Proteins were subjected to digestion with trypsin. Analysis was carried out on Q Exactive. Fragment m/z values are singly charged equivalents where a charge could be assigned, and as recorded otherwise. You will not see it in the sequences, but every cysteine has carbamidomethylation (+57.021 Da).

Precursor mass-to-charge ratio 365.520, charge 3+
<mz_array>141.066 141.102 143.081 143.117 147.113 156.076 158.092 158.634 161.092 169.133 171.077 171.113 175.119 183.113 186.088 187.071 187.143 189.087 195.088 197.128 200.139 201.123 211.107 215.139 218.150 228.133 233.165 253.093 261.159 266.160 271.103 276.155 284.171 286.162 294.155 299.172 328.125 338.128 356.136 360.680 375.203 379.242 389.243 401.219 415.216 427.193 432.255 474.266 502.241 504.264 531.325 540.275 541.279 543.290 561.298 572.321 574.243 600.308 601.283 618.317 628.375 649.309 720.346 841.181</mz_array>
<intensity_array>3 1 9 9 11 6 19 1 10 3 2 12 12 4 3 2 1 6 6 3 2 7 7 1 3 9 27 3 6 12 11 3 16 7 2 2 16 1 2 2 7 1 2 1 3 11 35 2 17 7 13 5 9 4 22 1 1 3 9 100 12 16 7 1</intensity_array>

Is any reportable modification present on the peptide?
The answer is no.

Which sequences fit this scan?
FLNAFSMHK
How sure: near certain, 99%

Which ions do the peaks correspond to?
y1: 147.113
a2: 233.165
b2: 261.159
y2-H2O: 266.160
y2: 284.171
int LNA: 299.172
int SMH-H2O: 338.128
int SMH: 356.136
y6++: 360.680
b3: 375.203
y3: 415.216
y4: 502.241
y5: 649.309
y6: 720.346